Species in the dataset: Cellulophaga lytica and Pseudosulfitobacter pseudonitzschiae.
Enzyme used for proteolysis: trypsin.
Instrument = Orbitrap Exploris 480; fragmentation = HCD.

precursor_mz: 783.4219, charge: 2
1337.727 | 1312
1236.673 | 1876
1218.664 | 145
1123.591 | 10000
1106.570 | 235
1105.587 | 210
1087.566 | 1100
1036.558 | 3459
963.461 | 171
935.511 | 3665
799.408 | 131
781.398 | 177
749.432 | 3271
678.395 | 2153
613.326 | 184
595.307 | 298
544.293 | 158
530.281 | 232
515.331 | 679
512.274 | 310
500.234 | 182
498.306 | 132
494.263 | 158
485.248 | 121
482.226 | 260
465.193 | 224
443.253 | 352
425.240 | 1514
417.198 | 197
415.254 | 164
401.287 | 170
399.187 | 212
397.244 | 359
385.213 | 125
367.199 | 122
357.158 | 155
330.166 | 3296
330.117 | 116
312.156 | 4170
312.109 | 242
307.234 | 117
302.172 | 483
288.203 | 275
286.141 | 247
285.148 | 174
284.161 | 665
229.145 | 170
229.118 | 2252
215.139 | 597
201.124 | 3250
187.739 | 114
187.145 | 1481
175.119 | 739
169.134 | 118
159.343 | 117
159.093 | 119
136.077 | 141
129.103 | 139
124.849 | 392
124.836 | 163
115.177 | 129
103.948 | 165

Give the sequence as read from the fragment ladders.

Precursor neutral mass is 1564.829 Da (m/z 783.4219, charge state 2+).

We read the y series from the C-terminus, starting from water plus a proton (19.018):
y1 175.119: +156.101 = R
y2 288.203: +113.084 = L/I
y3 401.287: +113.084 = L/I
y4 515.331: +114.044 = N
y5 678.395: +163.064 = Y
y6 749.432: +71.037 = A
y7 935.511: +186.079 = W
y8 1036.558: +101.047 = T
y9 1123.591: +87.033 = S
y10 1236.673: +113.082 = L/I
y11 1337.727: +101.054 = T
Taking the last y ion from MH+ leaves 228.11 = possibly D + L/I, or E + V, or M + P (order not shown)

Starting from a proton (1.007), the b series reads from the N-terminus:
b2 229.118: +228.111 = possibly D + L/I, or E + V, or M + P (order not shown)
b3 330.166: +101.048 = T
b4 443.253: +113.087 = L/I
b5 530.281: +87.028 = S

These steps get as far as {228.111}TLSTWAYNLLR, leaving the gaps open. Read L as L or I.

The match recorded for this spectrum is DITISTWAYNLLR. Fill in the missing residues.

Gap 228.111 -> DI (228.111)
Peptide mass: 1564.825 Da (calculated).

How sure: almost certain
Peak identities: 136.077 = Imm-Y; 159.093 = Imm-W; 175.119 = y1; 187.145 = int IT-28; 201.124 = a2; 215.139 = int IT; 229.118 = b2; 288.203 = y2; 302.172 = a3; 312.156 = b3-18; 330.166 = b3; 401.287 = y3; 415.254 = a4; 425.240 = b4-18; 443.253 = b4; 498.306 = y4-17; 512.274 = b5-18; 515.331 = y4; 530.281 = b5; 613.326 = b6-18; 678.395 = y5; 749.432 = y6; 935.511 = y7; 1036.558 = y8; 1105.587 = y9-18; 1106.570 = y9-17; 1123.591 = y9; 1218.664 = y10-18; 1236.673 = y10; 1337.727 = y11